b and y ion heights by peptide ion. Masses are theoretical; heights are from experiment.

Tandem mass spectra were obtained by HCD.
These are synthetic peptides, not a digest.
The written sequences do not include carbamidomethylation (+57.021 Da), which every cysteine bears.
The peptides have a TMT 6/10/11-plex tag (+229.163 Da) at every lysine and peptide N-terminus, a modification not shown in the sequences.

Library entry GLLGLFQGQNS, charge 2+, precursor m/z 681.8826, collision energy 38
106.050 1 y1
220.093 15 y2
287.192 7 b1
400.276 20 b2
513.360 25 b3
570.381 77 b4
683.465 100 b5
830.534 44 b6
958.592 17 b7
1015.614 7 b8
1143.672 3 b9

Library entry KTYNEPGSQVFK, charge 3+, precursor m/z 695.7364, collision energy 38
262.176 2 y2 2+
294.218 5 b1 2+
344.742 8 b2 2+
376.276 48 y1
426.273 17 b3 2+
483.295 49 b4 2+
496.292 23 y7 2+
523.344 97 y2
547.816 100 b5 2+
587.428 13 b1
596.342 27 b6 2+
622.413 50 y3
624.853 24 b7 2+
668.369 28 b8 2+
688.476 6 b2
732.398 38 b9 2+
750.471 15 y4
781.933 14 b10 2+
837.503 13 y5
851.539 7 b3
855.467 2 b11 2+
894.525 21 y6
991.577 43 y7
1094.625 28 b5
1120.620 2 y8
1234.663 3 y9
1335.731 2 b8
1463.789 2 b9
1498.774 2 y11

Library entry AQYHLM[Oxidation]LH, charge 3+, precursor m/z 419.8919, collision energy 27
156.077 100 y1
269.161 16 y2
301.207 7 b1
333.673 16 y5 2+
365.198 76 b4 2+
415.205 6 y6 2+
416.196 13 y3
421.740 49 b5 2+
429.266 65 b2
495.257 84 b6 2+
529.280 41 y4
551.799 21 b7 2+
592.329 79 b3
666.339 10 y5
729.388 10 b4
842.472 2 b5

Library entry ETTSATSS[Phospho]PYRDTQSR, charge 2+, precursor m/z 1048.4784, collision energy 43
175.119 35 y1
262.151 10 y2
359.213 87 b1
390.210 12 y3
460.260 39 b2
491.257 100 y4
561.308 28 b3
606.284 30 y5
648.340 52 b4
719.377 41 b5
820.425 39 b6
907.457 19 b7
1022.501 8 y8

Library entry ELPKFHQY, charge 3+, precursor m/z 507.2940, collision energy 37
182.081 7 y1
310.140 3 y2
359.213 12 b1
447.199 3 y3
463.807 76 b4 2+
472.297 21 b2
537.342 100 b5 2+
605.871 36 b6 2+
1073.676 1 b5